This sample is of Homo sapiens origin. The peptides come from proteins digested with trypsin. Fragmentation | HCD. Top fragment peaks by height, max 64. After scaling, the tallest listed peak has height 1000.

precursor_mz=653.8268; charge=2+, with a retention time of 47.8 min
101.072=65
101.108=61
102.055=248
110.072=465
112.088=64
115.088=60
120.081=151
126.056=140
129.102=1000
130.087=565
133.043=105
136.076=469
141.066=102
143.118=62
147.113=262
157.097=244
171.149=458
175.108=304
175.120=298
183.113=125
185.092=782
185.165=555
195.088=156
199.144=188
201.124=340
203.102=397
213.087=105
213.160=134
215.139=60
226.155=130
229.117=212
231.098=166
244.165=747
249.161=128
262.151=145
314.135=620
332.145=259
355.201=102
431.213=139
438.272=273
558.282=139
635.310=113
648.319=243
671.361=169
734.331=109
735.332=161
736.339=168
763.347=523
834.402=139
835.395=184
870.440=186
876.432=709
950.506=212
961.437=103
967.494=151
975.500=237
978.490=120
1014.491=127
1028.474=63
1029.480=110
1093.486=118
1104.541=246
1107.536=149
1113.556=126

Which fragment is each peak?
147.113 (y1 +K) | 244.165 (y2 +P) | 648.319 (y6) | 763.347 (y7 +D) | 876.432 (y8 +L) | 975.500 (y9 +V) | 1104.541 (y10 +E) | 203.102 (b2 +TT) | 332.145 (b3 +E) | 431.213 (b4 +V) | 129.102 (y1-H2O) | 130.087 (y1-NH3) | 226.155 (y2-H2O) | 355.201 (y3-H2O) | 185.092 (b2-H2O) | 314.135 (b3-H2O) | 175.108 (a2) | 101.108 (imm(K)) | 102.055 (imm(E))

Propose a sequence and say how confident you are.
TTEVLDTSSEPK
P(correct): 0.99

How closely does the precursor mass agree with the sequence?
Theoretical m/z 653.8223; mass error +6.9 ppm.

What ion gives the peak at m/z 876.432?
That's y8 at m/z 876.432, in other words the last 8 residues (LDTSSEPK), charge 1+.

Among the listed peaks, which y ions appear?
y1, y2, y6, y7, y8, y9 and y10.

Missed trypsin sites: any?
Missed sites: 0.